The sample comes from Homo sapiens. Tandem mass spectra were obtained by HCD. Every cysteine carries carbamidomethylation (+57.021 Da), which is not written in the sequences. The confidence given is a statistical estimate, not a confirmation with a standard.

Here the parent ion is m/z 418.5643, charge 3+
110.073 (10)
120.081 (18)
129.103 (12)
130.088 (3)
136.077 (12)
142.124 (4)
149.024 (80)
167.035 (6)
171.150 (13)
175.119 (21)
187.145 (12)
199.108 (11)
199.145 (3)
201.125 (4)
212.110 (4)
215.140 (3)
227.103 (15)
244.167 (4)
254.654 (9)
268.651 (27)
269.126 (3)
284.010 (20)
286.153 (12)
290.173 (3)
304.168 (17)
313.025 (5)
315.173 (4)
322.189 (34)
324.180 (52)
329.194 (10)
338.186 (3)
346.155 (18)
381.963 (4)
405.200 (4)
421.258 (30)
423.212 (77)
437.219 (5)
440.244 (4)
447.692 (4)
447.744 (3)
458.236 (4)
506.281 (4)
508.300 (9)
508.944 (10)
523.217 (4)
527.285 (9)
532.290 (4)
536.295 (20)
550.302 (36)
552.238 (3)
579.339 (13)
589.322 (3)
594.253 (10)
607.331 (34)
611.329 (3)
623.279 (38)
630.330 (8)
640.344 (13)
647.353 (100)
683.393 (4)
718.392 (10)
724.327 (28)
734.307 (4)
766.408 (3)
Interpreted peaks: 175.119 (y_1 +R), 322.189 (y_2 +F), 421.258 (y_3 +V), 550.302 (y_4 +E), 647.353 (y_5 +P), 324.180 (y_5++), 718.392 (y_6 +A), 286.153 (b_2 +ER), 423.212 (b_3 +H), 212.110 (b_3++), 536.295 (b_4 +L), 268.651 (b_4++), 607.331 (b_5 +A), 304.168 (b_5++), 532.290 (y_4-H2O), 630.330 (y_5-NH3), 315.173 (y_5-H2O++), 269.126 (b_2-NH3), 405.200 (b_3-H2O), 589.322 (b_5-H2O), 458.236 (b_8-NH3++), 508.300 (a_4), 579.339 (a_5), 199.108 (internal PE-CO), 227.103 (internal PE), 110.073 (immonium H), 120.081 (immonium F)
Shortlist: {"ERHLAPEVFR": "99%"}
PTMs: none; Molecular formula: C56H88N18O15; Mass error: +2.7 ppm; Share of listed intensity explained: 61%; Species: Homo sapiens